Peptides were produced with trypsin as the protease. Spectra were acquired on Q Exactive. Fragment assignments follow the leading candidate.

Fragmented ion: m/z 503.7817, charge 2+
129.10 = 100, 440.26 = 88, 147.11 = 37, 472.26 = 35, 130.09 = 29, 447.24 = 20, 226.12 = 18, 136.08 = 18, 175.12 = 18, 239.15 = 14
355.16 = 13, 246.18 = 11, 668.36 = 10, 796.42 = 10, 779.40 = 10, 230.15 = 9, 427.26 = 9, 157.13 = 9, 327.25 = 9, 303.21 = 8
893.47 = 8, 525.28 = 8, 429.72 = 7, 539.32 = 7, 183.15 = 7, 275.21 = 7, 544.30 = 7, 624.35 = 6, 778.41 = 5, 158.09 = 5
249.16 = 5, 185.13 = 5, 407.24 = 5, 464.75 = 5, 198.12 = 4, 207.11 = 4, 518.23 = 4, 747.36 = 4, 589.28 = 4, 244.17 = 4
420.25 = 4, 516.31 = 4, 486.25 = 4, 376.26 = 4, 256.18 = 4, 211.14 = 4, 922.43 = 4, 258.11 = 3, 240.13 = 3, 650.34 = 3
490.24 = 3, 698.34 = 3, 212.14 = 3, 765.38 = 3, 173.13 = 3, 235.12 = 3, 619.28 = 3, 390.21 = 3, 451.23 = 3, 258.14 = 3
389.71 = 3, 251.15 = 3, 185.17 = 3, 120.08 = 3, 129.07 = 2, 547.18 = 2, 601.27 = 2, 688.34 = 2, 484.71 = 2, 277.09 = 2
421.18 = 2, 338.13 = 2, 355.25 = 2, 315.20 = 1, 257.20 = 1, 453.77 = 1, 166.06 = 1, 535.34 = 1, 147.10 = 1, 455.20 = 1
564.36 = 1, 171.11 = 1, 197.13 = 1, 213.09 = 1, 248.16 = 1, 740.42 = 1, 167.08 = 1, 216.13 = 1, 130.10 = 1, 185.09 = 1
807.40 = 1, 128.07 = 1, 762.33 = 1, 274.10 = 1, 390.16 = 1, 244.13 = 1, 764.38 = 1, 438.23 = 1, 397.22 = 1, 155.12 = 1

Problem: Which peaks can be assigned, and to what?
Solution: y1+ +K = 147.11, y2+ +K = 275.21, y3+ +T = 376.26, y4+ +Y = 539.32, y5+ +E = 668.36, y6+ +Q = 796.42, y7+ +P = 893.47, y7++ = 447.24, b2+ +LP = 211.14, y1-H2O+ = 129.10, y1-NH3+ = 130.09, y2-H2O+ = 257.20, y5-H2O+ = 650.34, y6-H2O+ = 778.41, y6-NH3+ = 779.40, y6-H2O++ = 389.71, y7-H2O++ = 438.23, a2+ = 183.15, PQE internal = 355.16, PQEY internal = 518.23, PQEYT internal = 619.28, imm(Y) = 136.08, y6-H2O++ isotope = 390.21

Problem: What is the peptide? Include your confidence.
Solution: LPQEYTKK [99%]